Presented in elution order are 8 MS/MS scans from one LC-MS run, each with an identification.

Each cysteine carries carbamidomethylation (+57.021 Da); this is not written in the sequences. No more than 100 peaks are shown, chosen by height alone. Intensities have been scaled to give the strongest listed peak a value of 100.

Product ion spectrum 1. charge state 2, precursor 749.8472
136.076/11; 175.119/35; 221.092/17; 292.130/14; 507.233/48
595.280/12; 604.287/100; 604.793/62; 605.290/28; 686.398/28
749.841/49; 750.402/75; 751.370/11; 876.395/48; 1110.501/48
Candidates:
1. YGAPPHGGCAAGIDR [high]
PTMs: only the fixed ones; Molecular formula: C63H95N21O20S; Theoretical neutral mass: 1497.6783 Da; Bonds covered: 6 of 14; Protein: Aspartate--tRNA(Asp/Asn) ligase (aspS, A1B431); Residues: 527-541; Stretches of unproven order: Y1-G2, G7-D14
Fragment assignments: 175.119: y1+; 876.395: y9+; 507.233: y10++; 1110.501: y11+; 604.287: y12++; 221.092: b2+; 292.130: b3+; 595.280: y12-H2O++; 136.076: imm Y; 604.793: y12++ iso1; 605.290: y12++ iso2

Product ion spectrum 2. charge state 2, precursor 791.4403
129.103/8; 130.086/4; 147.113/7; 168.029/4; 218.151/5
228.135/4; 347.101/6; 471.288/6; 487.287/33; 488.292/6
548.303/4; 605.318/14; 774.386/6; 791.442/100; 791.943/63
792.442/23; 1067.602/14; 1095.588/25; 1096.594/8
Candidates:
1. WKRPSPETIPTAAK [high]
PTMs: none; Molecular formula: C72H116N20O20; Theoretical neutral mass: 1580.8675 Da; Bonds covered: 4 of 13; Protein: Branched-chain-amino-acid aminotransferase (ilvE, A1B595); Residues: 145-158; Stretches of unproven order: W1-R3, P4-I9, P10-A12
Fragment assignments: 147.113: y1+; 218.151: y2+; 487.287: y5+; 471.288: b3+; 1095.588: b9+; 548.303: b9++; 129.103: y1-H2O+; 130.086: y1-NH3+; 1067.602: a9+; 791.442: precursor++; 488.292: y5+ iso1; 791.943: precursor++ iso1; 792.442: precursor++ iso2; 1096.594: b9+ iso1

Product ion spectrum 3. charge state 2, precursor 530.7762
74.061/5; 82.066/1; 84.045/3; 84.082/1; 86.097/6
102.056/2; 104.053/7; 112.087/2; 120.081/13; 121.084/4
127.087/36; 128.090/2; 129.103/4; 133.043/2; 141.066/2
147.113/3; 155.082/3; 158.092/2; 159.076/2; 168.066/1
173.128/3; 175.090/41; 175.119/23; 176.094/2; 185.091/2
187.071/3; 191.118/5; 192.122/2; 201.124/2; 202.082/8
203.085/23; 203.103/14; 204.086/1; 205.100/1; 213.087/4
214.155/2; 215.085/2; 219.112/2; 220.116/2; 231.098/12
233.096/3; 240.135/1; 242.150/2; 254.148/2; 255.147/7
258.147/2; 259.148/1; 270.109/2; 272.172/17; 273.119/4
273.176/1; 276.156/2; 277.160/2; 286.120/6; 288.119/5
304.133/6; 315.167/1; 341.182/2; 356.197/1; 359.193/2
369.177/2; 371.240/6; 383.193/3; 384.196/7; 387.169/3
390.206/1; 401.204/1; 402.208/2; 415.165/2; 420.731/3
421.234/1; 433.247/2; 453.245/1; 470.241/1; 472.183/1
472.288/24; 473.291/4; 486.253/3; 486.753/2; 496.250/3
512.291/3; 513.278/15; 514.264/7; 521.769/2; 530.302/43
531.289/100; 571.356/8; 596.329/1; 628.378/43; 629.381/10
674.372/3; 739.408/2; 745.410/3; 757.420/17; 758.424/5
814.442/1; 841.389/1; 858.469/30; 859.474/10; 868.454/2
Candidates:
1. AMTEGVTVPR [very high]
PTMs: none; Molecular formula: C44H77N13O15S; Theoretical neutral mass: 1059.5383 Da; Bonds covered: 8 of 9; Protein: Alanine racemase (Pden_3689, A1B8B2); Residues: 195-204; Stretches of unproven order: A1-M2
Fragment assignments: 175.119: y1+; 272.172: y2+; 371.240: y3+; 472.288: y4+; 571.356: y5+; 628.378: y6+; 757.420: y7+; 858.469: y8+; 203.085: b2+; 304.133: b3+; 158.092: y1-NH3+; 255.147: y2-NH3+; 739.408: y7-H2O+; 420.731: y8-H2O++; 486.253: y9-H2O++; 286.120: b3-H2O+; 415.165: b4-H2O+; 472.183: b5-H2O+; 175.090: a2+; 521.769: precursor-H2O++; 159.076: int. EG-CO; 173.128: int. VT-CO; 187.071: int. EG; 201.124: int. VT; 203.103: int. TE-CO; 205.100: int. MT-CO; 213.087: int. TE-H2O; 215.085: int. MT-H2O; 231.098: int. TE; 233.096: int. MT; 240.135: int. GVT-H2O; 258.147: int. GVT; 270.109: int. TEG-H2O; 288.119: int. TEG; 74.061: imm T; 84.045: imm E-H2O; 102.056: imm E; 104.053: imm M; 112.087: imm R-NH3; 176.094: a2+ iso1; 204.086: b2+ iso1; 273.176: y2+ iso1; 421.234: y8-H2O++ iso1; 473.291: y4+ iso1; 486.753: y9-H2O++ iso1; 629.381: y6+ iso1; 758.424: y7+ iso1; 859.474: y8+ iso1

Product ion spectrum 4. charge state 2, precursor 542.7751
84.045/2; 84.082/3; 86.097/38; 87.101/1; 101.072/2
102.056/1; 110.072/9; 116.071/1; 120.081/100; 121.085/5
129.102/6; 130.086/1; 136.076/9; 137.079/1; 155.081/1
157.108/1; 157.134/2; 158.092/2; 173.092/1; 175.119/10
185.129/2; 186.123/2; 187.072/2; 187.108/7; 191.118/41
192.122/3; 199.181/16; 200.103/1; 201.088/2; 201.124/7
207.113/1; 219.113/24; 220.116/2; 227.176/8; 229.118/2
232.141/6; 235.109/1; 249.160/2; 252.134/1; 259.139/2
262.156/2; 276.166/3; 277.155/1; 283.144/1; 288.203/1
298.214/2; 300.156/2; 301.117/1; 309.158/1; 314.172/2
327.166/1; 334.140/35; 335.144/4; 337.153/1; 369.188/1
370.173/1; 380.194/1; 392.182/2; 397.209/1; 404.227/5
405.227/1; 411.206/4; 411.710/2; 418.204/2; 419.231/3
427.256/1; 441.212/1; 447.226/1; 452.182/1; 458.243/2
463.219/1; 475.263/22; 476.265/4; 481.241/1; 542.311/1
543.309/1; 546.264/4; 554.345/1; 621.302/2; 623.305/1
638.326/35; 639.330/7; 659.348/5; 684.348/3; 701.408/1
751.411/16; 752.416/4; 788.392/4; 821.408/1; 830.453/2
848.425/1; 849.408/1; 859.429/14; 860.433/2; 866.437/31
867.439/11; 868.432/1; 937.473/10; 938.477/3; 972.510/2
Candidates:
1. FADLYAQTR [very high]
PTMs: none; Molecular formula: C49H73N13O15; Theoretical neutral mass: 1083.5349 Da; Bonds covered: 8 of 8; Protein: 5-bromo-4-chloroindolyl phosphate hydrolysis protein (Pden_0535, A1AZF3); Residues: 234-242; Stretches of unproven order: none
Fragment assignments: 175.119: y1+; 276.166: y2+; 404.227: y3+; 475.263: y4+; 638.326: y5+; 751.411: y6+; 866.437: y7+; 937.473: y8+; 219.113: b2+; 334.140: b3+; 447.226: b4+; 157.108: y1-H2O+; 158.092: y1-NH3+; 259.139: y2-NH3+; 621.302: y5-NH3+; 848.425: y7-H2O+; 849.408: y7-NH3+; 191.118: a2+; 419.231: a4+; 187.072: int. AD; 200.103: int. AQ; 201.124: int. DL-CO; 207.113: int. YA-CO; 229.118: int. DL; 235.109: int. YA; 249.160: int. LY-CO; 277.155: int. LY; 300.156: int. ADL; 392.182: int. DLY; 463.219: int. ADLY; 84.045: imm Q-NH3; 86.097: imm L/I; 101.072: imm Q; 120.081: imm F; 136.076: imm Y; 87.101: imm L/I iso1; 121.085: imm F iso1; 137.079: imm Y iso1; 192.122: a2+ iso1; 220.116: b2+ iso1; 335.144: b3+ iso1; 405.227: y3+ iso1; 476.265: y4+ iso1; 639.330: y5+ iso1; 752.416: y6+ iso1; 867.439: y7+ iso1; 938.477: y8+ iso1
Probable second peptide in the scan: ILAELQADGR (2+, m/z 543.30): 227.176: b2+; 232.141: y2+; 298.214: b3+; 418.204: y4+; 427.256: b4+; 546.264: y5+; 659.348: y6+; 788.392: y7+; 859.429: y8+; 972.510: y9+

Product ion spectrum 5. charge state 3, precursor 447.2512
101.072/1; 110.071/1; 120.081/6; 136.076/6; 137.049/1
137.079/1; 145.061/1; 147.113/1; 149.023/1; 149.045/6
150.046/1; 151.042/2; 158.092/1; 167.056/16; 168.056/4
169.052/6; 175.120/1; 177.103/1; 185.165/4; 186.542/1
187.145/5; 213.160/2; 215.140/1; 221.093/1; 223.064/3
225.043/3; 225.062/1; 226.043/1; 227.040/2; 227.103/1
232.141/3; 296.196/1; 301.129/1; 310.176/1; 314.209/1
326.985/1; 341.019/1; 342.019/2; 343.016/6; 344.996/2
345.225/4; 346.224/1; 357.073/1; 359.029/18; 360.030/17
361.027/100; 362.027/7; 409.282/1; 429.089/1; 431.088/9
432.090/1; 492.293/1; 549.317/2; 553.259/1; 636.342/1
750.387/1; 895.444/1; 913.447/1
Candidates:
1. LVTIYGGSGFLGR [high]
PTMs: none; Molecular formula: C62H98N16O17; Theoretical neutral mass: 1338.7296 Da; Bonds covered: 10 of 12; Protein: NAD-dependent epimerase/dehydratase (Pden_0492, A1AZB0); Residues: 6-18; Stretches of unproven order: L1-V2
Fragment assignments: 175.120: y1+; 232.141: y2+; 345.225: y3+; 492.293: y4+; 549.317: y5+; 636.342: y6+; 750.387: y8+; 913.447: y9+; 213.160: b2+; 314.209: b3+; 158.092: y1-NH3+; 895.444: y9-H2O+; 296.196: b3-H2O+; 409.282: b4-H2O+; 185.165: a2+; 120.081: imm F; 136.076: imm Y; 137.079: imm Y iso1

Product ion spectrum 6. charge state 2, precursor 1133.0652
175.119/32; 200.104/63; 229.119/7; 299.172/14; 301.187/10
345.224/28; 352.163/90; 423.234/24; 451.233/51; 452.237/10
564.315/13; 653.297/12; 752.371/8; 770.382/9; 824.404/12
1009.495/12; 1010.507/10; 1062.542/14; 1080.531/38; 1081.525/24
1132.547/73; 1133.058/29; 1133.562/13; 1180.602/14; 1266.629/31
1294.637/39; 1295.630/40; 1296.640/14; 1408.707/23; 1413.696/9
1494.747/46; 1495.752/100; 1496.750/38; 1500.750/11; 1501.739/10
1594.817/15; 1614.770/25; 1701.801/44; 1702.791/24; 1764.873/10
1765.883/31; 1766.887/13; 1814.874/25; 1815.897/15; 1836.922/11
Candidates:
1. VDHVLSNSFGFGGTNASLVMGR [high]
PTMs: none; Molecular formula: C98H153N29O31S; Theoretical neutral mass: 2264.1008 Da; Bonds covered: 8 of 21; Protein: 3-oxoacyl-[acyl-carrier-protein] synthase 2 (Pden_2904, A1B644); Residues: 396-417; Stretches of unproven order: V1-H3, N7-S8, G10-F11, G12-G21
Fragment assignments: 175.119: y1+; 1062.542: y11+; 1266.629: y13+; 1413.696: y14+; 1614.770: y16+; 1701.801: y17+; 1814.874: y18+; 352.163: b3+; 451.233: b4+; 564.315: b5+; 423.234: a4+; 1133.058: precursor++; 452.237: b4+ iso1; 1133.562: precursor++ iso1; 1702.791: y17+ iso1

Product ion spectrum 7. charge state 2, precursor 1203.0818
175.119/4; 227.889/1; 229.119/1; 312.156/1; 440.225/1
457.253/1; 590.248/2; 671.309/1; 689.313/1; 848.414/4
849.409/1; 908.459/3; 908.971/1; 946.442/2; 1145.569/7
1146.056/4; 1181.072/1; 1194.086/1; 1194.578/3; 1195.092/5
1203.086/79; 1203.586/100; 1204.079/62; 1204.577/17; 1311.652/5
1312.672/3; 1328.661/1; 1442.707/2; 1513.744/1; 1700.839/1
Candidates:
1. DLTMEVWAMPVQRPYMPNAR [high]
PTMs: none; Molecular formula: C106H165N29O29S3; Theoretical neutral mass: 2404.1490 Da; Bonds covered: 8 of 19; Protein: Extracellular solute-binding protein, family 5 (Pden_1671, A1B2M4); Residues: 371-390; Stretches of unproven order: T3-E5, W7-A8, M9-R13, P14-M16, P17-A19
Fragment assignments: 175.119: y1+; 457.253: y4+; 848.414: y7+; 908.459: y15++; 1145.569: y19++; 229.119: b2+; 590.248: b5+; 689.313: b6+; 946.442: b8+; 440.225: y4-NH3+; 1311.652: y11-NH3+; 1442.707: y12-NH3+; 1513.744: y13-NH3+; 312.156: b3-H2O+; 671.309: b6-H2O+; 1194.086: precursor-H2O++; 1194.578: precursor-NH3++; 1203.086: precursor++; 1203.586: precursor++ iso1; 1204.079: precursor++ iso2; 1204.577: precursor++ iso3

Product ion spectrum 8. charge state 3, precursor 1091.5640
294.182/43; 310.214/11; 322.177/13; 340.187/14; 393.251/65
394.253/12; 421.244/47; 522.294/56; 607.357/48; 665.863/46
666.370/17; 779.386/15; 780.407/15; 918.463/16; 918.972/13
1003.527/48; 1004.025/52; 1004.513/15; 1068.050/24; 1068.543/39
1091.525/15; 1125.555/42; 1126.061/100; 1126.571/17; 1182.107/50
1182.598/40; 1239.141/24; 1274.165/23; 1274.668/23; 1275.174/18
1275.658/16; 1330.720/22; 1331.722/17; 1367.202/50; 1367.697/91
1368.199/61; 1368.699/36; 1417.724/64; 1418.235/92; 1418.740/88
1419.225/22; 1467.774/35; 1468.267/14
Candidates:
1. EPLVTGEALIDEGLGFSVDLRPQGGDLVGYR [high]
PTMs: none; Molecular formula: C145H230N38O48; Theoretical neutral mass: 3271.6725 Da; Bonds covered: 11 of 30; Protein: 2-deoxycytidine 5-triphosphate deaminase (Pden_1865, A1B368); Residues: 185-215; Stretches of unproven order: E1-L3, G6-E7, A8-L9, G13-L14, G15-D19, L20-D26, L27-R31
Fragment assignments: 607.357: y5+; 1330.720: y12+; 665.863: y12++; 918.463: y17++; 1003.527: y19++; 1068.050: y20++; 1125.555: y21++; 1182.107: y22++; 1274.165: y24++; 1367.202: y26++; 1417.724: y27++; 340.187: b3+; 322.177: b3-H2O+; 421.244: b4-H2O+; 522.294: b5-H2O+; 779.386: b8-H2O+; 1239.141: b24-NH3++; 310.214: int. PLV; 666.370: y12++ iso1; 918.972: y17++ iso1; 1004.025: y19++ iso1; 1068.543: y20++ iso1; 1126.061: y21++ iso1; 1126.571: y21++ iso2; 1274.668: y24++ iso1; 1275.174: y24++ iso2; 1331.722: y12+ iso1; 1367.697: y26++ iso1; 1368.199: y26++ iso2; 1368.699: y26++ iso3; 1418.235: y27++ iso1; 1418.740: y27++ iso2

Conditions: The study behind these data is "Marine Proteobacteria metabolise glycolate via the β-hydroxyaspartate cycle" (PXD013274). The origin of the sample is Paracoccus denitrificans PD1222. Experimental condition: strain: PD1222; material: cells; time: mid-exponential phase; extract: SDS lysate, tryptic peptides (SP3). enzyme=trypsin. The spectra were recorded on Q Exactive.